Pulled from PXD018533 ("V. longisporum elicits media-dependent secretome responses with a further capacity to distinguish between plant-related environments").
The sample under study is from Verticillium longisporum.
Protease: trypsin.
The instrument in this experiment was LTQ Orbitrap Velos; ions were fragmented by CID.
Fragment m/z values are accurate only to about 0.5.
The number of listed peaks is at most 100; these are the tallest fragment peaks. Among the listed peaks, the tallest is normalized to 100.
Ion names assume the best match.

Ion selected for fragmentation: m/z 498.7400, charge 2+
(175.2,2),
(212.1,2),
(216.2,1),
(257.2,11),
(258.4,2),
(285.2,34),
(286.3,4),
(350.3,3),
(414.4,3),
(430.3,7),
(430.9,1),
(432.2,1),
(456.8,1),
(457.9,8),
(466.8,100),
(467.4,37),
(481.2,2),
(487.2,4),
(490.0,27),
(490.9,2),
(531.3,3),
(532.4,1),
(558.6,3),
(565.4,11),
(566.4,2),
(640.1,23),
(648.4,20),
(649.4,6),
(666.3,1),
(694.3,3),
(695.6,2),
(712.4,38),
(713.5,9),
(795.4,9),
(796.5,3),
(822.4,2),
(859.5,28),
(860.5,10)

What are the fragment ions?
175.2: y1 +R
565.4: y4 +VYQ
712.4: y5 +M[+15.9949]
859.5: y6 +F
430.3: y6^2
285.2: b2 +HF
432.2: b3 +M[+15.9949]
531.3: b4 +V
694.3: b5 +Y
822.4: b6 +Q
257.2: a2
490.0: precursor-H2O^2
532.4: b4 13C
566.4: y4 13C
713.5: y5 13C
860.5: y6 13C

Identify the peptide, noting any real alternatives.
1. HFM[+15.9949]VYQR (prob. 99%)

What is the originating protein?
Glucose-methanol-choline oxidoreductase N-terminal domain-containing protein (BN1708_009654, A0A0G4KJM9), residues 142 to 148.

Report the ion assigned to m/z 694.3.
m/z 694.3 is identified as b5, representing the first 5 residues (HFMVY), charge 1+.

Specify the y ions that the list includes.
y1, y4, y5 and y6.

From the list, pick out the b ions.
b2, b3, b4, b5 and b6.